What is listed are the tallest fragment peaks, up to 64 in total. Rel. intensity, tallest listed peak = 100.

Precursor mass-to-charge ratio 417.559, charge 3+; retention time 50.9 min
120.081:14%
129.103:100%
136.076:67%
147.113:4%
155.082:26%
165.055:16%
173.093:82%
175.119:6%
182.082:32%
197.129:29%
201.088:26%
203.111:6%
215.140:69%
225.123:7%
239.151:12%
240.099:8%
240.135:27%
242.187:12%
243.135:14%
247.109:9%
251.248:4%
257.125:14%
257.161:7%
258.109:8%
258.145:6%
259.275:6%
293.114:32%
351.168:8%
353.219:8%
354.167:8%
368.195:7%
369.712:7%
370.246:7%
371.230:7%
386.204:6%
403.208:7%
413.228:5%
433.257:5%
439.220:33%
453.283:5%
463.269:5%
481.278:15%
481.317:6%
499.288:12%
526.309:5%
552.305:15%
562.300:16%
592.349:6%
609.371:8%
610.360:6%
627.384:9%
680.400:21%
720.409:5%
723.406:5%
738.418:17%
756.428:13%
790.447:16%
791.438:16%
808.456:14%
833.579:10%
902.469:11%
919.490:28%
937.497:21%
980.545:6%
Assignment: AEIEQKIKEY - confident
Elemental formula: C56H91N13O19
Calculated mass: 1249.6554 Da
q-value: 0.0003
Source protein: Ras association domain-containing protein 1 (RASSF1, Q9NS23)
Position in protein: 137-146
Fragment annotation: 182.082 (y1) | 439.220 (y3) | 552.305 (y4) | 680.400 (y5) | 808.456 (y6) | 937.497 (y7) | 201.088 (b2) | 293.114 (y2-H2O) | 790.447 (y6-H2O) | 791.438 (y6-NH3) | 919.490 (y7-H2O) | 173.093 (a2) | 353.219 (internal IKE-H2O) | 368.195 (internal EQK-H2O) | 370.246 (internal QKI) | 371.230 (internal IKE) | 386.204 (internal EQK) | 499.288 (internal IEQK) | 136.076 (imm(Y))

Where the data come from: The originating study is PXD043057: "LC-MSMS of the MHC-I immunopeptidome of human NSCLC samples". Organism(s): Homo sapiens. Experimental condition: material: lung tumor tissue; clinical group: non-small cell lung carcinoma; extract: MHC class I immunoprecipitation (W6/32), eluted peptides. The peptides were measured without protease digestion. Spectrometer: orbitrap.